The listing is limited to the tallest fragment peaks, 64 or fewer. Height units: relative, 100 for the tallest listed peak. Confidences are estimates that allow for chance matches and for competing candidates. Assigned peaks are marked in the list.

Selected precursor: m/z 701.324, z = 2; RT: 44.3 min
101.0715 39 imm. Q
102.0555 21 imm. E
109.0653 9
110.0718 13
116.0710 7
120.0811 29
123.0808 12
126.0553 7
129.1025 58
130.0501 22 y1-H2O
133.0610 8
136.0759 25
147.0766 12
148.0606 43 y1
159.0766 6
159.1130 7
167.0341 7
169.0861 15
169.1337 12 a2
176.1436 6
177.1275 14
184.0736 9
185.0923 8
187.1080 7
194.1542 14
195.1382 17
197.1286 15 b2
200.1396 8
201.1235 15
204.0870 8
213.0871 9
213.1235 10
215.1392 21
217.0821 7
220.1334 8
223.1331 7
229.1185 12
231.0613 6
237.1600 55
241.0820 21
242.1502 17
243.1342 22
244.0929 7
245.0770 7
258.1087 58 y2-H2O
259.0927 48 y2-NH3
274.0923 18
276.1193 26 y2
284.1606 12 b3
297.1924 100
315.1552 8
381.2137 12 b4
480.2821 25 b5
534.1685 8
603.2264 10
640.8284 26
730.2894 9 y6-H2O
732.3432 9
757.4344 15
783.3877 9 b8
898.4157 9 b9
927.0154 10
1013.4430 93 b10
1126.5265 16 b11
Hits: {"VPSPVSSEDDLQE": "almost certain, 99%"}
Mods: none | Formula: C58H92N14O26 | Calculated monoisotopic mass: 1400.6307 Da | Matched intensity: 39% | Taxon: Mus musculus | Neutral mass: 1400.633 Da | Stretches of unproven order: V1-P2, S6-E8

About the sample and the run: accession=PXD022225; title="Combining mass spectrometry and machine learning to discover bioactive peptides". The sample was prepared from Mus musculus. The sample: material: brain; strain: C57BL/KS; genotype: Lepr db/+; health: lean control; time: age 15 weeks. Undigested sample; no protease applied. Fragmentation | HCD.